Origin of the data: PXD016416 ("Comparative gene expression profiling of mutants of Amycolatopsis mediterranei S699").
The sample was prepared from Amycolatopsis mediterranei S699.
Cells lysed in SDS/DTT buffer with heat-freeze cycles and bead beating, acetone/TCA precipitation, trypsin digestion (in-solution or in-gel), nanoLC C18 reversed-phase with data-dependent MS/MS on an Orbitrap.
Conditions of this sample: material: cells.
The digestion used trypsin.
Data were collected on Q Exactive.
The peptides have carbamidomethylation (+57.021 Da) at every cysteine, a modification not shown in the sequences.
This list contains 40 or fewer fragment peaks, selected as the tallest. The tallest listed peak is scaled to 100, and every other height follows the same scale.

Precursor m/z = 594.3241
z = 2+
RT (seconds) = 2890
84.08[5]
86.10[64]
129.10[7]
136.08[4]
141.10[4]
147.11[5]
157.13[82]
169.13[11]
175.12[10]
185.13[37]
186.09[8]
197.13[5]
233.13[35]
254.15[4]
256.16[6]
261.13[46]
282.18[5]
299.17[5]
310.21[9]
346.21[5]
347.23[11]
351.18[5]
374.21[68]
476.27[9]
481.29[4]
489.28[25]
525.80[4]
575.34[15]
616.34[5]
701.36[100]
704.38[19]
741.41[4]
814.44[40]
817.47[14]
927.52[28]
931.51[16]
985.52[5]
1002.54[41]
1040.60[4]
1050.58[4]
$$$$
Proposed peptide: M[Oxidation]LLLPDAATAR
Confidence: very high
Molecular formula: C51H90N14O16S; Theoretical neutral mass: 1186.6380 Da; Mass error: -3.7 ppm; Matched intensity: 57%; Bonds covered: 5 of 10; Protein match: Glutamine synthetase (RAM_06235, A0A9R0NSC7); Taxon: Amycolatopsis mediterranei; Precursor neutral mass: 1186.634 Da; Order taken from the database: M1-L2, P5-D6, A7-A10
Assigned peaks: y1 = 175.12, y5 = 489.28, y7 = 701.36, y7 2+ = 351.18, y8 = 814.44, y9 = 927.52, b2 = 261.13, b3 = 374.21, b2-CH4SO = 197.13, b3-CH4SO = 310.21, a2 = 233.13, a3 = 346.21, imm(L/I) = 86.10